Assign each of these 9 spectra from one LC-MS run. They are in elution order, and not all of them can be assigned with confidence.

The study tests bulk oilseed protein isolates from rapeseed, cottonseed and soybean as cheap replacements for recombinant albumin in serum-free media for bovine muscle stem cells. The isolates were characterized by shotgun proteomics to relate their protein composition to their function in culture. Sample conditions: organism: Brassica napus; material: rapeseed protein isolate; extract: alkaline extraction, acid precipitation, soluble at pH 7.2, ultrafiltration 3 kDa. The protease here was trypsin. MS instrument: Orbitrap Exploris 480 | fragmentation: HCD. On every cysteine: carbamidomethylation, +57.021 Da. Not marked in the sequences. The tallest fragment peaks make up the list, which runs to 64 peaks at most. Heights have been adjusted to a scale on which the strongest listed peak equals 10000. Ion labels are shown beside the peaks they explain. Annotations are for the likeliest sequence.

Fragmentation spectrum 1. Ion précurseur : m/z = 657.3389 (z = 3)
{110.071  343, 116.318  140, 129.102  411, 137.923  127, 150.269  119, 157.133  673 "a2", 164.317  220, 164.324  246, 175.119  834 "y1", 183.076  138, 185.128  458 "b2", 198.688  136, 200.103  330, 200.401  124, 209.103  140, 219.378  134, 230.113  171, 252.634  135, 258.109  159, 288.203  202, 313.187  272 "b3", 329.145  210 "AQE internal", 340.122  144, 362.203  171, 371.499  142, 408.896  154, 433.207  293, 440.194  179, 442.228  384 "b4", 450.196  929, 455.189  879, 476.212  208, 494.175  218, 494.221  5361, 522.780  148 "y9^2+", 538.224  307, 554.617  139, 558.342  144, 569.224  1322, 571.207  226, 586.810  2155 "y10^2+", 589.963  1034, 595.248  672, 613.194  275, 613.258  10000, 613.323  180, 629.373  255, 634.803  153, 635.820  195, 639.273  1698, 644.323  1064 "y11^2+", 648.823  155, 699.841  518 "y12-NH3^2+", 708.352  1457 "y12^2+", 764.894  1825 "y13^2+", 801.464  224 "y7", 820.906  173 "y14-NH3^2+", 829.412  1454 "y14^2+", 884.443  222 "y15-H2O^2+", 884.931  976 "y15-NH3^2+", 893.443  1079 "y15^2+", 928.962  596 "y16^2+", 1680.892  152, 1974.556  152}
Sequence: LAQELQN[+0.9840]QQDSRGNIVR (0.95)
Chemical formula: C80H136N28O30; Precursor mass error: -1.4 ppm; Intensity explained: 34%; Bonds covered: 10 of 16; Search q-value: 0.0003

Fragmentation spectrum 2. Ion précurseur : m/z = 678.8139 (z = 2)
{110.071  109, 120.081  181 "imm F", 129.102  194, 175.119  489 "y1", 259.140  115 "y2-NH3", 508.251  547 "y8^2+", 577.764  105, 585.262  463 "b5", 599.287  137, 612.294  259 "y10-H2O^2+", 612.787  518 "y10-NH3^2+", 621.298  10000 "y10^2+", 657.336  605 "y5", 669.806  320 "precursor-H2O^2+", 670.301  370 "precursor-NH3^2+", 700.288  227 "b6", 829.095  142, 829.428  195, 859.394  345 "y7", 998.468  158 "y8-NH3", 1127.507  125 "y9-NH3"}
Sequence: DPERSDFFSTR (0.99)
Chemical formula: C58H85N17O21; Precursor mass error: +2.0 ppm; Intensity explained: 94%; Bonds covered: 6 of 10; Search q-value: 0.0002; Specificity: one end was not made by the enzyme

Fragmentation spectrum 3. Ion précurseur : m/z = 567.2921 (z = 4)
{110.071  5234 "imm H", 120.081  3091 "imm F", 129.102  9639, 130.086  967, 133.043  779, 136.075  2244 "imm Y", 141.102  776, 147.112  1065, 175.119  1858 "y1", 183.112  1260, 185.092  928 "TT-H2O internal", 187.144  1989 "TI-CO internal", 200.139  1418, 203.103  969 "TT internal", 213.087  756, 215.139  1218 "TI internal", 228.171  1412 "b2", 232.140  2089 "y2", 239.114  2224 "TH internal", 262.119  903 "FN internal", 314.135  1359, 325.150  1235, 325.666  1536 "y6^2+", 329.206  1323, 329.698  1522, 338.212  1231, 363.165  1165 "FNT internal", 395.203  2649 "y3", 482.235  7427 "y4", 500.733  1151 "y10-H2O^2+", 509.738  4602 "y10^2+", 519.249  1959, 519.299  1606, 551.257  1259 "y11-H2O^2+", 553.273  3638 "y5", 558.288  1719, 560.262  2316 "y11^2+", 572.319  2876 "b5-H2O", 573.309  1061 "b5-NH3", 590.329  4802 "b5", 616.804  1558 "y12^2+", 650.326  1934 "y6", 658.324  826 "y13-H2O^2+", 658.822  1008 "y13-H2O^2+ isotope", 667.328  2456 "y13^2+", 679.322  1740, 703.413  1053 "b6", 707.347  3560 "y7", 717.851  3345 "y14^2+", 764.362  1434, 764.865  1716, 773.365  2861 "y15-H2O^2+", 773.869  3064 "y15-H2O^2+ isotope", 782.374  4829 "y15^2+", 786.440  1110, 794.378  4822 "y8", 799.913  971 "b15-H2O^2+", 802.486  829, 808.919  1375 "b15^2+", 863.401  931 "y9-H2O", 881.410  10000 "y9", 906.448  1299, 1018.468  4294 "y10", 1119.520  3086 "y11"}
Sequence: VKFNTIETTLTHSSGPASYGR (0.99)
Chemical formula: C99H156N28O33; Precursor mass error: +0.1 ppm; Intensity explained: 75%; Bonds covered: 17 of 20; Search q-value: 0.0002

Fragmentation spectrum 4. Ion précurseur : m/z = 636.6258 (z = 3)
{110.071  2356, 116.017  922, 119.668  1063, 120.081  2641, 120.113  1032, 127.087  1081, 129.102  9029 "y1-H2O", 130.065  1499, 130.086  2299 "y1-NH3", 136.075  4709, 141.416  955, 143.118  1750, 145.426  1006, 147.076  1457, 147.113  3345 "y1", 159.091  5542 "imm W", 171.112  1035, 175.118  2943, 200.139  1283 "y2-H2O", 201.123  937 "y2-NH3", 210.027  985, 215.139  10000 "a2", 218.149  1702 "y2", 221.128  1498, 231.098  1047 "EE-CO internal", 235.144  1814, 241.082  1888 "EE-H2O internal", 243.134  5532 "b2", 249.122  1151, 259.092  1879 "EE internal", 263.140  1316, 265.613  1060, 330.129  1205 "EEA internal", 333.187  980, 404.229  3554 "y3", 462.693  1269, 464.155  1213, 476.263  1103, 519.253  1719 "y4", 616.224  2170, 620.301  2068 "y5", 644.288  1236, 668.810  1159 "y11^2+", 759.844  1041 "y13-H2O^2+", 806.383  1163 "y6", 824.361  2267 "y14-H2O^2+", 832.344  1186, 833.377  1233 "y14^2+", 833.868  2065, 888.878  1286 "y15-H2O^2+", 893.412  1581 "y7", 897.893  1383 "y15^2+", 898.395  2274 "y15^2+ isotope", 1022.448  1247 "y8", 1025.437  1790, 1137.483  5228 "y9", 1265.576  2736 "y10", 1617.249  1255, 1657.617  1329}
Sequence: IEEEAAKDESWTDWAK (0.99)
Chemical formula: C84H122N20O31; Precursor mass error: -1.5 ppm; Intensity explained: 61%; Bonds covered: 13 of 15; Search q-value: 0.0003; Specificity: one end was not made by the enzyme

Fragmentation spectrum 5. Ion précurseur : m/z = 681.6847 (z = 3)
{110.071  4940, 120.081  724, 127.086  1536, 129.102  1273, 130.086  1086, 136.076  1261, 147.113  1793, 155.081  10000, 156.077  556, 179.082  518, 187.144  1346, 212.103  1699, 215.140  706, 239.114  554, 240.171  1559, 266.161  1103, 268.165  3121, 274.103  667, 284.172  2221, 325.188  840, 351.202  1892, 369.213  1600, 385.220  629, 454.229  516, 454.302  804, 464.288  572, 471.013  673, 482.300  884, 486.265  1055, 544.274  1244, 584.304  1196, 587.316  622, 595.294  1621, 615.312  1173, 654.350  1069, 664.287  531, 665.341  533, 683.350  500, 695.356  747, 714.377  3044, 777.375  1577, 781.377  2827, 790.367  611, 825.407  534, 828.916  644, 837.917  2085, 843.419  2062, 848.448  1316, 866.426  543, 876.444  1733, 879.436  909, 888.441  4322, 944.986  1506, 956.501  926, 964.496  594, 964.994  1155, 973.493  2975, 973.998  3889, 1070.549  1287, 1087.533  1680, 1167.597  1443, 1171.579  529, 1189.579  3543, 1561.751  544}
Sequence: no peptide assigned

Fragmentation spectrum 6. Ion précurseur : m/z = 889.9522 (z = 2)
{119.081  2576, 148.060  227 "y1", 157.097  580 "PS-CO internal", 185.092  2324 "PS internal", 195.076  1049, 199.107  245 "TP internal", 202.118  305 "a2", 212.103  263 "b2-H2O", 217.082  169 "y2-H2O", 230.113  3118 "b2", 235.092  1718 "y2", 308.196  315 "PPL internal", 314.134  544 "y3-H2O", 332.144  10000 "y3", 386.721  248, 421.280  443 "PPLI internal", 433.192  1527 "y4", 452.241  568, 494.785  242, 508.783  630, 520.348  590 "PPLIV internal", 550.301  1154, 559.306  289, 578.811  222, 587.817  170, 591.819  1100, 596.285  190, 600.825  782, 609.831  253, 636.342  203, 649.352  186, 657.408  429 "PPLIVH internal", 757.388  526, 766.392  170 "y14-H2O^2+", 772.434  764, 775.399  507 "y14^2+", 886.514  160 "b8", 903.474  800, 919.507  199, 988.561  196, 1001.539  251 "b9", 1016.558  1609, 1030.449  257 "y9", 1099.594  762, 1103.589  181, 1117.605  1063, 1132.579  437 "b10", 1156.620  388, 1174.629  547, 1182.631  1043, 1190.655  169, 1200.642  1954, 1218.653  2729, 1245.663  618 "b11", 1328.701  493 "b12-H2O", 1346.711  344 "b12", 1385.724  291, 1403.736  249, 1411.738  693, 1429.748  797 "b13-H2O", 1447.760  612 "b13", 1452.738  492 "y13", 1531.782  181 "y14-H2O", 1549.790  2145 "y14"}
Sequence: TQPPLIVHDMLTTPSE (0.99)
Chemical formula: C78H127N19O26S; Precursor mass error: -1.2 ppm; Intensity explained: 56%; Bonds covered: 11 of 15; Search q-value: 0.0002; Specificity: one end was not made by the enzyme

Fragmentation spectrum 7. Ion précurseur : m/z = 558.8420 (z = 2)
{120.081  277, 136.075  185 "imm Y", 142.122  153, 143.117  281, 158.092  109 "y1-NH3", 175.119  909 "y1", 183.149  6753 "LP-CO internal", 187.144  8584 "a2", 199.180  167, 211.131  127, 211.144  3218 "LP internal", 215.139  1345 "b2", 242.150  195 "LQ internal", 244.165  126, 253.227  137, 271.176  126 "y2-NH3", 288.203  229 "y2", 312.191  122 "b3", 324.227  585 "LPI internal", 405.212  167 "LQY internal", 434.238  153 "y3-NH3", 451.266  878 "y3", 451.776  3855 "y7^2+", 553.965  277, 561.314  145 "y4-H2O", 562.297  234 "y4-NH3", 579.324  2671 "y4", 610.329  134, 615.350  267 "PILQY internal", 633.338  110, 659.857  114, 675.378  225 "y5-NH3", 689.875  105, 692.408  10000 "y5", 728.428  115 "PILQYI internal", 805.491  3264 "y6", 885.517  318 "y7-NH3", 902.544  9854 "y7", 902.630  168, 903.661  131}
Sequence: TLPILQYIR (0.99)
Chemical formula: C53H89N13O13; Precursor mass error: -0.7 ppm; Intensity explained: 96%; Bonds covered: 7 of 8; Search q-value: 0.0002; Specificity: one end was not made by the enzyme

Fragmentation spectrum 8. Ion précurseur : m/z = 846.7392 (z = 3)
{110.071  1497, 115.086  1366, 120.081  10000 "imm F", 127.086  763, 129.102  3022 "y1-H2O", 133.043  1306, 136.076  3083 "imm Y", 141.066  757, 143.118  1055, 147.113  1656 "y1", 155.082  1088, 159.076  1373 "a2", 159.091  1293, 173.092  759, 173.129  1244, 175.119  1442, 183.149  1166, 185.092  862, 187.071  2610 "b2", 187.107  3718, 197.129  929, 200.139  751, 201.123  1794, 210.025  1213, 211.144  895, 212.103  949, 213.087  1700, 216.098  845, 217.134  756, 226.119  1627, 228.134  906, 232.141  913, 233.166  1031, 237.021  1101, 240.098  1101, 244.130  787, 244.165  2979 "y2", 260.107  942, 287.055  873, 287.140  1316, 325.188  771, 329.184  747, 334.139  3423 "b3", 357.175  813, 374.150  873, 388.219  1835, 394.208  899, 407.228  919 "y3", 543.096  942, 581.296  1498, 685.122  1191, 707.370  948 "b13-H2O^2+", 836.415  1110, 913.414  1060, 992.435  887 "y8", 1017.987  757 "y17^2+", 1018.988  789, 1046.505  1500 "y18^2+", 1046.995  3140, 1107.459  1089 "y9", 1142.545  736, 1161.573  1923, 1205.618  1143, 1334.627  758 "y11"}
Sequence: GEFLGPLFVEDKVN[+0.9840]GN[+0.9840]SYYYPK (0.90)
Chemical formula: C120H168N24O37; Precursor mass error: -1.8 ppm; Intensity explained: 38%; Bonds covered: 10 of 21; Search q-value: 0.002

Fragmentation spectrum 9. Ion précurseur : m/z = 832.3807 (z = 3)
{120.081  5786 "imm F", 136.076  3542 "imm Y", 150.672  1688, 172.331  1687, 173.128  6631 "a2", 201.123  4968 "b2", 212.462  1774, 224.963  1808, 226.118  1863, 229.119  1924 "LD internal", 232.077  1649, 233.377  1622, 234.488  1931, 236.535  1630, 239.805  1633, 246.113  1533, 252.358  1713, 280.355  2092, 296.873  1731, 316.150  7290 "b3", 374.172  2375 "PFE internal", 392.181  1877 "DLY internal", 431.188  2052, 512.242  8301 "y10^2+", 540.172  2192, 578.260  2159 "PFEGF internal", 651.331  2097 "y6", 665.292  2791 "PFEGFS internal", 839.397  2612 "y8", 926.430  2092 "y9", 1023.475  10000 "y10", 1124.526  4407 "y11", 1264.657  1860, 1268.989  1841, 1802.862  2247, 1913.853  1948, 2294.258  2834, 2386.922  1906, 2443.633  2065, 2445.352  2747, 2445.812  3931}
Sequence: SLDLYDPFEGFSTPSGMTNTTSK (0.90)
Chemical formula: C109H163N25O40S; Precursor mass error: -0.3 ppm; Intensity explained: 58%; Bonds covered: 7 of 22; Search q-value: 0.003; Protein match: (rape) hypothetical protein (DARMORV10_C03P70550.1, A0A816IQ34); Residues: 20-42; Specificity: one end was not made by the enzyme